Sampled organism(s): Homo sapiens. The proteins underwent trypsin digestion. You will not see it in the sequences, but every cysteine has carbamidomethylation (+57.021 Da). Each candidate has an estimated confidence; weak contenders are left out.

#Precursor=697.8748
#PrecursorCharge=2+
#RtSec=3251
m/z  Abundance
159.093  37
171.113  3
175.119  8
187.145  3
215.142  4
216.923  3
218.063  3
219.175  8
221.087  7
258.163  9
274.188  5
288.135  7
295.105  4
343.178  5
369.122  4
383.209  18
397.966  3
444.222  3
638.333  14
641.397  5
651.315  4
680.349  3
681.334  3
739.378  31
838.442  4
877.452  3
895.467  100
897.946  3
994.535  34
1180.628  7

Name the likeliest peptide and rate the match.
ITWVGVTGATAYR [near certain]

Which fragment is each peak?
175.119 [y1] | 638.333 [y6] | 739.378 [y7] | 838.442 [y8] | 895.467 [y9] | 994.535 [y10] | 1180.628 [y11] | 215.142 [b2] | 877.452 [y9-H2O] | 383.209 [b3-H2O] | 187.145 [a2] | 288.135 [internal-TW] | 343.178 [internal-WVG] | 159.093 [imm W]

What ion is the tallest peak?
The peak at m/z 895.467 is y9: the last 9 residues (GVTGATAYR), charge 1+.